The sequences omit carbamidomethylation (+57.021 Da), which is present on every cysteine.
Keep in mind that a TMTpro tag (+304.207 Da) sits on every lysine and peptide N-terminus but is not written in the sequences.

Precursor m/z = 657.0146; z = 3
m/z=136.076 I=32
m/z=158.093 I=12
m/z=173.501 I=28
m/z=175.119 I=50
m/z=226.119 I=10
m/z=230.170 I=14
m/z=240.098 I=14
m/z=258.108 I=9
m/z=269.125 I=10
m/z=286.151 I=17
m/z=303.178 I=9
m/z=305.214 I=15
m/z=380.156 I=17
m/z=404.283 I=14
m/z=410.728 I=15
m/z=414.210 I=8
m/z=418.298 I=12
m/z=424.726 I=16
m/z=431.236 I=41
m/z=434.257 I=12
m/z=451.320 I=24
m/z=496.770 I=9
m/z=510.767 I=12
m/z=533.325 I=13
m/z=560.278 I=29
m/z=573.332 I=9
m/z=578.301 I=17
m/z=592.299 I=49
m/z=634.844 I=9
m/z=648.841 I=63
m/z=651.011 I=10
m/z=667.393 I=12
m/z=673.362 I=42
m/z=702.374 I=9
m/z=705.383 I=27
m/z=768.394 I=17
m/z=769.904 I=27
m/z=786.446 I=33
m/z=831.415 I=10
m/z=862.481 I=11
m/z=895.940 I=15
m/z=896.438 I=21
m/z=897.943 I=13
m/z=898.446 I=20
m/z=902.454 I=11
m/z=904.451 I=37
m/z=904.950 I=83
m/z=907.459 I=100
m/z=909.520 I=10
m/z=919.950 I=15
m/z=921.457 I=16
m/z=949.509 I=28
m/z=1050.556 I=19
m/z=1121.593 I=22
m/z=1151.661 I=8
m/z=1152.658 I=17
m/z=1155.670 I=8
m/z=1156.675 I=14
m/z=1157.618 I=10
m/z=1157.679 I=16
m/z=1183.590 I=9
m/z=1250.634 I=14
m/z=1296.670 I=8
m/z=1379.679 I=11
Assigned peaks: imm(Y) 136.08, y1-NH3 158.09, y1 175.12, internal EQ-H2O 240.10, internal EQ 258.11, y2-NH3 286.15, y2 303.18, cleaved tag 305.21, y3-NH3 414.21, b4++ 424.73, y3 431.24, b1 434.26, b6++ 510.77, y4 560.28, b2-NH3 573.33, b7++ 592.30, b8++ 648.84, precursor-H2O+++ 651.01, y5 673.36, b3-NH3 702.37, b9++ 705.38, y12++ 768.39, b10++ 769.90, y6 786.45, b4-NH3 831.42, b5-NH3 902.45, y7 949.51, y8 1050.56, y9 1121.59, b7 1183.59, y10 1250.63, b8 1296.67, y11 1379.68
Assignment: EREEATYLLEQQR
Estimated confidence: 0.99
Other contenders: n/a
Mods: only the fixed ones
Backbone bonds with an ion: 12 of 12
Species: Rattus norvegicus

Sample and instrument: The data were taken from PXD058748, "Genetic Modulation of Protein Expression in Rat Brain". The sample derives from Rattus norvegicus. Sample details: material: whole brain. enzyme=trypsin. MS2 spectra: HCD, acquired on Orbitrap Fusion.